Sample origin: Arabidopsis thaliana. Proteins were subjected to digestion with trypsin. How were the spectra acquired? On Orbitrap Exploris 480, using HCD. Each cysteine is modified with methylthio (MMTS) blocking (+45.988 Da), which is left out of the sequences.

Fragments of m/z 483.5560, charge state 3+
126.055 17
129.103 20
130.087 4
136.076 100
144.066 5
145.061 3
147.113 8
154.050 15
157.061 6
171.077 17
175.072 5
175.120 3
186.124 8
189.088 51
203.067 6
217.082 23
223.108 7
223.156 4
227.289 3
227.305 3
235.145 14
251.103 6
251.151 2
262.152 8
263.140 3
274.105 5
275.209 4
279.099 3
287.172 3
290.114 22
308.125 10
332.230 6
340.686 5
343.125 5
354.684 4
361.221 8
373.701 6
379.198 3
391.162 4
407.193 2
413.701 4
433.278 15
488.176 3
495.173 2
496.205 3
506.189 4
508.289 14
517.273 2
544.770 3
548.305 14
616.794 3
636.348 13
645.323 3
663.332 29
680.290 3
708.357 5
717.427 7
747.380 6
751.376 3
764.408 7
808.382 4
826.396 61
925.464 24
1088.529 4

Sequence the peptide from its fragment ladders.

The 3+ precursor at m/z 483.5560 corresponds to a neutral mass of 1447.646 Da.

Here is the y series, read from the C-terminus and starting from water plus a proton (19.018):
y1 147.113: +128.095 = K
y2 275.209: +128.096 = K
y3 332.230: +57.021 = G
y4 433.278: +101.048 = T
y5 548.305: +115.027 = D
y6 663.332: +115.027 = D
y7 826.396: +163.064 = Y
y8 925.464: +99.068 = V
y9 1088.529: +163.065 = Y
Delta (MH+ - last y): 360.12 = a stretch of undetermined residues

Stepping through the b ions from the N-terminus, beginning from a proton (1.007):
b2 217.082: +216.075 = a gap, perhaps D + T, or E + S
b3 274.105: +57.023 = G

Joining the ladders at b 274.105 and y 1088.529: 87.03 = S

The steps fix [216.075 Da]GSYVYDDTGKK, where a mass stands for residues that they leave open.

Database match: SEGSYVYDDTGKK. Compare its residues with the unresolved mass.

216.075 Da is SE, whose residues add up to 216.075.
Its calculated mass is 1447.647 Da, and the precursor gives 1447.646.

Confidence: confident, 99%
Identified fragments: 147.113: y1; 275.209: y2; 332.230: y3; 433.278: y4; 548.305: y5; 663.332: y6; 826.396: y7; 413.701: y7^2; 925.464: y8; 1088.529: y9; 544.770: y9^2; 616.794: y11^2; 217.082: b2; 274.105: b3; 129.103: y1-H2O; 130.087: y1-NH3; 645.323: y6-H2O; 808.382: y7-H2O; 343.125: b4-H2O; 506.189: b5-H2O; 189.088: a2; 145.061: int. GS; 186.124: int. GK; 223.108: int. SY-CO; 235.145: int. YV-CO; 251.103: int. SY; 263.140: int. YV; 279.099: int. YD; 287.172: int. TGK; 290.114: int. GSY-H2O; 308.125: int. GSY; 407.193: int. GSYV; 495.173: int. YDDT; 136.076: imm Y